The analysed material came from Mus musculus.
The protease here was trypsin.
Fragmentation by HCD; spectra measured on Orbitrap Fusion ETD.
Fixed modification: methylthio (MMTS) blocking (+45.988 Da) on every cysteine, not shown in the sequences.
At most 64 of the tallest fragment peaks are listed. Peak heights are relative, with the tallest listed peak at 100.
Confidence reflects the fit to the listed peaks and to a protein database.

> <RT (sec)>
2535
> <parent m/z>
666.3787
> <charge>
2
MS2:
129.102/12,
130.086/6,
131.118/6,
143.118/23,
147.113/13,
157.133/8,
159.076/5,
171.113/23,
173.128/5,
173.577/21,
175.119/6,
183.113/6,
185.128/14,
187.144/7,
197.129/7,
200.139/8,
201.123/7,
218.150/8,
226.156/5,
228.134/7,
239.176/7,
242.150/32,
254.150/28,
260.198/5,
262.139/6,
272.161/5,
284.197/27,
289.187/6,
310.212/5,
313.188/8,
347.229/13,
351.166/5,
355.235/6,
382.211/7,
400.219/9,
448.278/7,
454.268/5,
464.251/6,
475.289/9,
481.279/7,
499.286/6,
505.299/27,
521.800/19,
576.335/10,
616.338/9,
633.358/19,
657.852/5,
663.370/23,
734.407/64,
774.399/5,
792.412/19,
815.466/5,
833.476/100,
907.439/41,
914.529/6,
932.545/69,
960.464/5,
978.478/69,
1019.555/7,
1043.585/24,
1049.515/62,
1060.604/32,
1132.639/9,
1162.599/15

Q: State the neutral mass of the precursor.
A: A neutral mass of 1330.743 Da follows from (m/z − 1.00728) × 2.

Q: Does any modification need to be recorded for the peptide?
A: None to report.

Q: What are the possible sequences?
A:
1. GTIQVVTQGTSLK (very high, 99%)

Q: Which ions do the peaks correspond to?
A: 129.102: y1-18, 130.086: y1-17, 147.113: y1, 159.076: b2, 173.128: int VT-28, 183.113: int VT-18, 200.139: int QV-28, 201.123: int VT, 228.134: int QV, 242.150: int IQ, 254.150: b3-18, 260.198: y2, 272.161: b3, 347.229: y3, 382.211: b4-18, 400.219: b4, 448.278: y4, 481.279: b5-18, 499.286: b5, 505.299: y5, 521.800: y10-18(2+), 616.338: y6-17, 633.358: y6, 734.407: y7, 815.466: y8-18, 833.476: y8, 914.529: y9-18, 932.545: y9, 1043.585: y10-17, 1060.604: y10
Probable co-eluting peptide: GILAADESTGSIAK/2 at m/z 666.85, with 171.113: b2, 218.150: y2, 284.197: b3, 355.235: b4, 475.289: y5, 576.335: y6, 663.370: y7, 792.412: y8, 907.439: y9, 978.478: y10, 1049.515: y11, 1162.599: y12